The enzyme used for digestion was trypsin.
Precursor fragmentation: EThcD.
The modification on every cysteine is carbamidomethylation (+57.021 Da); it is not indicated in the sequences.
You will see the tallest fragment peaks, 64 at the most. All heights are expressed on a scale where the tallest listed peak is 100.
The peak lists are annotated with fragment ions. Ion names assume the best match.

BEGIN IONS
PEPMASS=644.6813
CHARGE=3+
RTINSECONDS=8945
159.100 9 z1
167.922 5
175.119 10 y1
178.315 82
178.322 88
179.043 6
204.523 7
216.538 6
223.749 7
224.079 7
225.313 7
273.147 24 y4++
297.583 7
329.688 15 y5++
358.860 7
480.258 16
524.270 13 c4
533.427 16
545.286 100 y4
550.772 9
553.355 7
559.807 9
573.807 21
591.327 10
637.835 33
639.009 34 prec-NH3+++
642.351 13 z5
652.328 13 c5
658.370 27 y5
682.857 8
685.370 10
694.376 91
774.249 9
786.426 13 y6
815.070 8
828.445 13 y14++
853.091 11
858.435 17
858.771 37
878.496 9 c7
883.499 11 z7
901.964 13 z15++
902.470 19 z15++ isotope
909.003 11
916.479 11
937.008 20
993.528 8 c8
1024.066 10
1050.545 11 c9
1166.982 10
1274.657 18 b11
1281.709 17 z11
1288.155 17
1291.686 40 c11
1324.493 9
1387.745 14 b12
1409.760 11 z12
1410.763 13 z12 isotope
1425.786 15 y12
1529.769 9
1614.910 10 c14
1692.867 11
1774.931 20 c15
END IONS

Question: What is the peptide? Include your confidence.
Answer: {"LYTEQLLDGLQIPLCR": "confident, 99%"}

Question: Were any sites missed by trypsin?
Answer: It has none.

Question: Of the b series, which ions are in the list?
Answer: b11 and b12.